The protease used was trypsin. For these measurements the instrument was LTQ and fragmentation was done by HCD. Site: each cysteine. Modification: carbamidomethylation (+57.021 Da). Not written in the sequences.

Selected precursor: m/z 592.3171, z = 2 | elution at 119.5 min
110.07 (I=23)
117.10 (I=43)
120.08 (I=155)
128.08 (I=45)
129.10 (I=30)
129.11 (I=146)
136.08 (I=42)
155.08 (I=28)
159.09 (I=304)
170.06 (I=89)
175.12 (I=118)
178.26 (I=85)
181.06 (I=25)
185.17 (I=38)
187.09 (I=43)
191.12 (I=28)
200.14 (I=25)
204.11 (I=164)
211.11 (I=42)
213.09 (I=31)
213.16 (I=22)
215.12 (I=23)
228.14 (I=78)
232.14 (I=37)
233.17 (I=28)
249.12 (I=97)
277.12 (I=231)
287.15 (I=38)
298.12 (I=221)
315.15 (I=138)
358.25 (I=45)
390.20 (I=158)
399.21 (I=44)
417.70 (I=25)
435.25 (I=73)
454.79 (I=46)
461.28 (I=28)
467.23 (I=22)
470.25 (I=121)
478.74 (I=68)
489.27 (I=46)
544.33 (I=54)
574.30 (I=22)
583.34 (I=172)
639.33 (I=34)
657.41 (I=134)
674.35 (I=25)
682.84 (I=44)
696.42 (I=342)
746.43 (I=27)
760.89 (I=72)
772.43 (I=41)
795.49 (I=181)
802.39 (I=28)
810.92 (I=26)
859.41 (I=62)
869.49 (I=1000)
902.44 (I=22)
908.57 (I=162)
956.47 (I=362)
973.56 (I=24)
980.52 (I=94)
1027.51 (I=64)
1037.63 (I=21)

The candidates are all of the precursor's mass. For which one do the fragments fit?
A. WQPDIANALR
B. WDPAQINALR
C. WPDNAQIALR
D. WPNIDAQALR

Best fit: A
Matched fragment ions of the b and y series: 7 for A, 1 for B, 1 for C and 1 for D.

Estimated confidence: 99%
Annotation: 159.09 is imm W, 175.12 is y1, 287.15 is a2, 298.12 is b2-NH3, 315.15 is b2, 435.25 is y8^2, 544.33 is y5, 657.41 is y6, 772.43 is y7, 869.49 is y8, 980.52 is y9-NH3